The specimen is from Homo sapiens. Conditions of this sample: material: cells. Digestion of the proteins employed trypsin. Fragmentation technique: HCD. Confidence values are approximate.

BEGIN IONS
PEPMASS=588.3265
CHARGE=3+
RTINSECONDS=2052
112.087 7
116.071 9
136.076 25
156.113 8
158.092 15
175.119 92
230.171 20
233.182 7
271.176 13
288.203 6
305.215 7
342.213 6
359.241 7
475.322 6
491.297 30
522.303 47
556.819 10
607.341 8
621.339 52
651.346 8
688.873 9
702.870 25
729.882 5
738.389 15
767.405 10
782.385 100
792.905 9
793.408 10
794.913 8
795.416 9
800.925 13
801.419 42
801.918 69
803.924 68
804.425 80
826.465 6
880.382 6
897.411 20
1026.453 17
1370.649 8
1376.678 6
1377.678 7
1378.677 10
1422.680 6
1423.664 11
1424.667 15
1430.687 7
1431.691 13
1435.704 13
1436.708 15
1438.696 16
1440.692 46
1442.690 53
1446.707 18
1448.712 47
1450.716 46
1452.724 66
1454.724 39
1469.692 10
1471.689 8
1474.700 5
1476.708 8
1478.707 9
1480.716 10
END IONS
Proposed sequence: (+304.21)-K(+304.21)EDMEYALR
Assignment confidence: 0.99
Chemical formula: C65[13C]14H129N15[15N]4O23S
Calculated monoisotopic mass: 1761.9581 Da
Mass error: -0.2 ppm
Bonds covered: 8 of 8
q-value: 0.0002
Protein: Serine/arginine-rich splicing factor 9 (SRSF9, Q13242)
Protein positions: 155-163
Protein's organism: Homo sapiens
Precursor neutral mass: 1761.958 Da
Residues the ladder does not order: none
Fragment assignments: 175.119: y1 | 288.203: y2 | 359.241: y3 | 522.303: y4 | 651.346: y5 | 782.385: y6 | 897.411: y7 | 1026.453: y8 | 491.297: b3^2 | 556.819: b4^2 | 621.339: b5^2 | 702.870: b6^2 | 738.389: b7^2 | 158.092: y1-17 | 271.176: y2-17 | 342.213: y3-17 | 880.382: y7-17 | 729.882: b7-17^2 | 112.087: imm R-17 | 136.076: imm Y | 305.215: whole tag